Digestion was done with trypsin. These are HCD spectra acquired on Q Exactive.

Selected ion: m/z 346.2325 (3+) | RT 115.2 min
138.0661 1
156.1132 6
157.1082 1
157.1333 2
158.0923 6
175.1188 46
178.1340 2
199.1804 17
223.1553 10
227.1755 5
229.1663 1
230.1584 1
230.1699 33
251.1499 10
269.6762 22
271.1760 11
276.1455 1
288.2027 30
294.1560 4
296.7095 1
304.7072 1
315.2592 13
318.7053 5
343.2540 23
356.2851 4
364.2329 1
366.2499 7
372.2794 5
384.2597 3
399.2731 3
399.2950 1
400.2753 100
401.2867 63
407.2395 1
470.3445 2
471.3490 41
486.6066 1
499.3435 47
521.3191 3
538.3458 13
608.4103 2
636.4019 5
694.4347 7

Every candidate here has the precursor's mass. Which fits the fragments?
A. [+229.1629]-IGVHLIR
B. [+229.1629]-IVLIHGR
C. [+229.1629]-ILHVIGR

(A)
Matched b and y ions per candidate: 11 for A, 3 for B and 3 for C.

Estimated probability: 0.99
Peak assignments: 400.2753 b2 | 401.2867 y3 | 499.3435 b3 | 175.1188 y1 | 471.3490 a3 | 230.1699 cleaved tag | 288.2027 y2 | 343.2540 b1 | 269.6762 y4²⁺ | 199.1804 LI-CO internal | 315.2592 a1 | 538.3458 y4 | 271.1760 y2-NH3 | 223.1553 HL-CO internal | 251.1499 HL internal | 694.4347 y6 | 158.0923 y1-NH3 | 227.1755 LI internal | 372.2794 a2 | 636.4019 b4 | 318.7053 b4²⁺ | 294.1560 GVH internal | 521.3191 y4-NH3 | 384.2597 y3-NH3 | 608.4103 a4 | 407.2395 GVHL internal | 364.2329 HLI internal | 157.1082 y1-H2O